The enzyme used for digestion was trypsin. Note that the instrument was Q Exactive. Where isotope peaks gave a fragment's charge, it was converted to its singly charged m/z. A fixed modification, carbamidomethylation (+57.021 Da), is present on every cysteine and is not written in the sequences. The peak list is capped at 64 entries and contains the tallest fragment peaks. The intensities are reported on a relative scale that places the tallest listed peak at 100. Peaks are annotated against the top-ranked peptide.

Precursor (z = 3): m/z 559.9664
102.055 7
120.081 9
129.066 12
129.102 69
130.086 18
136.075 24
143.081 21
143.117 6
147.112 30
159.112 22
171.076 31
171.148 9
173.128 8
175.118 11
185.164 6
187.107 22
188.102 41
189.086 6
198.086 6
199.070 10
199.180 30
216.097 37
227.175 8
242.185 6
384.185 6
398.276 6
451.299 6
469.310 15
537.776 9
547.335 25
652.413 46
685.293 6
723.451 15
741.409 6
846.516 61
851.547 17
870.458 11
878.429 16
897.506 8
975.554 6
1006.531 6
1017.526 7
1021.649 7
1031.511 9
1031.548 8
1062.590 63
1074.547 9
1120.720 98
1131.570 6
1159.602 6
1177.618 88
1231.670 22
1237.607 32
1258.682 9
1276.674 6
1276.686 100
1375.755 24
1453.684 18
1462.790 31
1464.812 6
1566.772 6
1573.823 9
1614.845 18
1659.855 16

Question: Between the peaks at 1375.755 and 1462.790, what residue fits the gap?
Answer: A residue mass of 87.032, that of serine (S), matches the observed gap of 87.035.

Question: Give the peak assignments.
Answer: y11 at 1276.686; y10 at 1177.618; y1-H2O at 129.102; y9 at 1062.590; y7 at 846.516; a2 at 188.102; b2 at 216.097; internal TS-H2O at 171.076; y13 at 1462.790; y1 at 147.112; y12 at 1375.755; internal SV-CO at 159.112; internal SV at 187.107; y1-NH3 at 130.086; b2-NH3 at 199.070; Imm-F at 120.081; y11-H2O at 1258.682; Imm-E at 102.055; y8 at 975.554; y10-H2O at 1159.602; internal TS at 189.086; b4-H2O at 384.185; b2-H2O at 198.086

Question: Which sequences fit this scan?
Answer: NTSVVDSEPVRFTVK (0.99)